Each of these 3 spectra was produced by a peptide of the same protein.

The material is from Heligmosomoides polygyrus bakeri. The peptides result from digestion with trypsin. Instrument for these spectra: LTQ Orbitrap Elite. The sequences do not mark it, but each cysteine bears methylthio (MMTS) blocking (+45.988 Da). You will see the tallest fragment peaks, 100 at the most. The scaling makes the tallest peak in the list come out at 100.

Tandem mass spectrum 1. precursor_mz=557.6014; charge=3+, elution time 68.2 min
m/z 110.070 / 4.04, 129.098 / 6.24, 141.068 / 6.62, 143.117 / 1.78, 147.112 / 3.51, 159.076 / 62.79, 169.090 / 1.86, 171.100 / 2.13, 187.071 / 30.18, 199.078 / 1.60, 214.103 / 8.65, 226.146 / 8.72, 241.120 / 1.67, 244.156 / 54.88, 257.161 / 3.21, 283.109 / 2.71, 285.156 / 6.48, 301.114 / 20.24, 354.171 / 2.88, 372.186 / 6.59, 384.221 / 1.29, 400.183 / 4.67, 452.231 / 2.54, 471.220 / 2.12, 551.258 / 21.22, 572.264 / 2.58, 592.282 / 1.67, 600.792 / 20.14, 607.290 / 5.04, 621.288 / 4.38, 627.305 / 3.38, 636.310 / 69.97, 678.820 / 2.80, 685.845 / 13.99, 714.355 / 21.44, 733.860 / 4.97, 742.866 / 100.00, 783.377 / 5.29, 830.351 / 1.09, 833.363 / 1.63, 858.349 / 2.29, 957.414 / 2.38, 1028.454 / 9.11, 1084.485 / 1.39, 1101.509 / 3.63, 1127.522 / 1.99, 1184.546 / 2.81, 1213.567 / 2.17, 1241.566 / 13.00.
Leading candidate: DAGGVAVGFRPNCHPK
Est. probability: 99%
Assigned peaks:
* 147.112 = y1
* 1101.509 = y9
* 551.258 = y9++
* 600.792 = y10++
* 636.310 = y11++
* 685.845 = y12++
* 714.355 = y13++
* 742.866 = y14++
* 187.071 = b2
* 301.114 = b4
* 400.183 = b5
* 471.220 = b6
* 627.305 = b8
* 1084.485 = y9-NH3
* 592.282 = y10-NH3++
* 159.076 = a2
* 372.186 = a5
* 285.156 = internal AGGV
* 110.070 = imm H

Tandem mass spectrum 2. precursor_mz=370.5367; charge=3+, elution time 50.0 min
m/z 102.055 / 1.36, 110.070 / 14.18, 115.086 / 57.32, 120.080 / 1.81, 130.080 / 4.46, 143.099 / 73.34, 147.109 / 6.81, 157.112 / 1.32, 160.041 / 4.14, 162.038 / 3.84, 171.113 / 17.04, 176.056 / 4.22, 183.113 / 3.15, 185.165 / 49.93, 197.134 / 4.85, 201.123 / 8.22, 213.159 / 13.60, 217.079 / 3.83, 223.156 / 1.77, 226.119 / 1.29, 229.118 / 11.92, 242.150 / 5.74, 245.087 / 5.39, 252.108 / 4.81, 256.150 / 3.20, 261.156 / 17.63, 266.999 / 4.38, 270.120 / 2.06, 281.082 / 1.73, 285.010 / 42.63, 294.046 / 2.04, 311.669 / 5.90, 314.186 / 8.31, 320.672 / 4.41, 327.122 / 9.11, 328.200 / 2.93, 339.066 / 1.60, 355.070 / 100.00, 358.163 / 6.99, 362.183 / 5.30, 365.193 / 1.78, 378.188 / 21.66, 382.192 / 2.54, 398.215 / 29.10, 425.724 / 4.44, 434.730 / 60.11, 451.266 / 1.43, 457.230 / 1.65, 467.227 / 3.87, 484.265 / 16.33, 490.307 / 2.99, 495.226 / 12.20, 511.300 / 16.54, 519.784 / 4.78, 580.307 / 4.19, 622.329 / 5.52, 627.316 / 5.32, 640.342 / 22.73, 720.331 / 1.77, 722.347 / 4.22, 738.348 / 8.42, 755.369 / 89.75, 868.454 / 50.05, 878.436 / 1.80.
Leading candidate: AAVLDELHNK
Est. probability: 99%
Assigned peaks:
* 261.156 = y2
* 398.215 = y3
* 511.300 = y4
* 640.342 = y5
* 320.672 = y5++
* 755.369 = y6
* 378.188 = y6++
* 868.454 = y7
* 434.730 = y7++
* 484.265 = y8++
* 519.784 = y9++
* 242.150 = b3
* 622.329 = y5-H2O
* 311.669 = y5-H2O++
* 738.348 = y6-NH3
* 425.724 = y7-H2O++
* 115.086 = a2
* 171.113 = internal AV
* 185.165 = internal VL-CO
* 201.123 = internal LD-CO
* 213.159 = internal VL
* 229.118 = internal LD
* 252.108 = internal HN
* 358.163 = internal LDE
* 365.193 = internal LHN
* 457.230 = internal VLDE
* 102.055 = imm E
* 110.070 = imm H

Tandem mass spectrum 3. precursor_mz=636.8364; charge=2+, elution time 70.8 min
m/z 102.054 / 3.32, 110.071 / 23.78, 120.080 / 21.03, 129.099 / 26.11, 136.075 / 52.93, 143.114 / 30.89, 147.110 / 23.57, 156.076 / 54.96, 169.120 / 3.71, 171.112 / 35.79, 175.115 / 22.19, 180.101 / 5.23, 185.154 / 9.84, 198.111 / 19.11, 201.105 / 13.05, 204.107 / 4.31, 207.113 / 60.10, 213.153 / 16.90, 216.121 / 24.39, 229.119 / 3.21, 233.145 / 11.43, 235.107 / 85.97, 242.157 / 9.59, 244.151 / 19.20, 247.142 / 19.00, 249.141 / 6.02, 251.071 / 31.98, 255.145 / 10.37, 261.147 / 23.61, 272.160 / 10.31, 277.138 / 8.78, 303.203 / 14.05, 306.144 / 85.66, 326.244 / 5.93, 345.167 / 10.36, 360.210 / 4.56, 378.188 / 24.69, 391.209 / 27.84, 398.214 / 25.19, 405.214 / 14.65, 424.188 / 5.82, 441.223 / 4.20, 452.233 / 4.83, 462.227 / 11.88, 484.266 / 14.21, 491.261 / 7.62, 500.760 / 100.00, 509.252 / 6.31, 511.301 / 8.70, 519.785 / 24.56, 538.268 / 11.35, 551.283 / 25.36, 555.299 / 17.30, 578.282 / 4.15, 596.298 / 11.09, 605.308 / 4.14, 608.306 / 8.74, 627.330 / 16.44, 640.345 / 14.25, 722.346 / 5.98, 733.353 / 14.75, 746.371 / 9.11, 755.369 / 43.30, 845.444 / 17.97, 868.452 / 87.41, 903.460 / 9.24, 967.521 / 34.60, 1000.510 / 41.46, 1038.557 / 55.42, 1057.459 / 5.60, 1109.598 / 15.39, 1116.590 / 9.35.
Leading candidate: YAAVLDELHNK
Est. probability: 90%
Assigned peaks:
* 398.214 = y3
* 511.301 = y4
* 640.345 = y5
* 755.369 = y6
* 378.188 = y6++
* 868.452 = y7
* 967.521 = y8
* 484.266 = y8++
* 1038.557 = y9
* 519.785 = y9++
* 1109.598 = y10
* 555.299 = y10++
* 235.107 = b2
* 306.144 = b3
* 405.214 = b4
* 207.113 = a2
* 171.112 = internal AV
* 229.119 = internal LD
* 102.054 = imm E
* 110.071 = imm H
* 136.075 = imm Y

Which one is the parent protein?
EGF-like domain-containing protein (HPBE_LOCUS12017, A0A183FUV5).

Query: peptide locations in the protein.
DAGGVAVGFRPNCHPK (20-35), YAAVLDELHNK (229-239), AAVLDELHNK (230-239).

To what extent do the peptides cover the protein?
They account for 27 of the protein's 291 residues (9%).